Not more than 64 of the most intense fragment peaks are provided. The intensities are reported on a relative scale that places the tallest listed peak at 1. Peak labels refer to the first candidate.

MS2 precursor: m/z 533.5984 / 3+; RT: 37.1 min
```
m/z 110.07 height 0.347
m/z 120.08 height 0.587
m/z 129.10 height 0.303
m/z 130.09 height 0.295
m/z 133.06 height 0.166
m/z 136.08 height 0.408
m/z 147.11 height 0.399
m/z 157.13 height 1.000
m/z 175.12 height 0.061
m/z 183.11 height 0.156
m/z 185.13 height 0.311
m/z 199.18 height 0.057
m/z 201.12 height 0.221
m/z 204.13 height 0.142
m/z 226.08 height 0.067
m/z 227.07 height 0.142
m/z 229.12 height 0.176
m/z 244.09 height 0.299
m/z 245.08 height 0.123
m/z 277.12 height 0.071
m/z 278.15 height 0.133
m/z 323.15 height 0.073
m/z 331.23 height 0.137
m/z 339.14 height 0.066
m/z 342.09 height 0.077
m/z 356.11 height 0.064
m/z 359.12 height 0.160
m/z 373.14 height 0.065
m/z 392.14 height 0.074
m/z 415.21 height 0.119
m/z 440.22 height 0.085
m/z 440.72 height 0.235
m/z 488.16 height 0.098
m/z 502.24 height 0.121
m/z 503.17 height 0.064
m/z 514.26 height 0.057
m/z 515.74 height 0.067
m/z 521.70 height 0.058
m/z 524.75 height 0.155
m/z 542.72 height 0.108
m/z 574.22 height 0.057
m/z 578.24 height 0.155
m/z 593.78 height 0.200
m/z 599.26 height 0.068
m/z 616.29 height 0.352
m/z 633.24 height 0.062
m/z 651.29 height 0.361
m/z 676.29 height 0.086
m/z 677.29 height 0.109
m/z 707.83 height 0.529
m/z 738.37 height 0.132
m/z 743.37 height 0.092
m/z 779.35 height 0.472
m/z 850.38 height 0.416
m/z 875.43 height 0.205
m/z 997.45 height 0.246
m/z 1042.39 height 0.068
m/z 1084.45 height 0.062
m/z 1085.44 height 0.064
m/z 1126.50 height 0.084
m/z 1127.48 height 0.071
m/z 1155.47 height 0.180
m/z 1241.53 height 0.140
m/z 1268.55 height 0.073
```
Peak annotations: 157.13 a2; 707.83 y12++; 136.08 immonium Y; 147.11 y1; 651.29 y11++; 110.07 immonium H; 185.13 b2; 129.10 y1-H2O; 130.09 y1-NH3; 875.43 y7; 593.78 y10++; 331.23 y3; 738.37 y6; 1268.55 b11
Interpretation: ALLDSSHHYEDAIK (99%)
Chemical formula: C70H107N19O24
Error: -0.2 ppm
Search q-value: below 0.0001

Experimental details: Sample source (organism): Maribacter sp. MAR_2009_72. Conditions of this sample: strain: MAR_2009_72 (DSM 29384); material: cells; medium: HaHa_100V with 0.3 g/L casamino acids; treatment: galactose; dose: 2 g/L; time: harvest at OD600 0.25. Protease for the digest: trypsin. How were the spectra acquired? On Q Exactive HF, using HCD.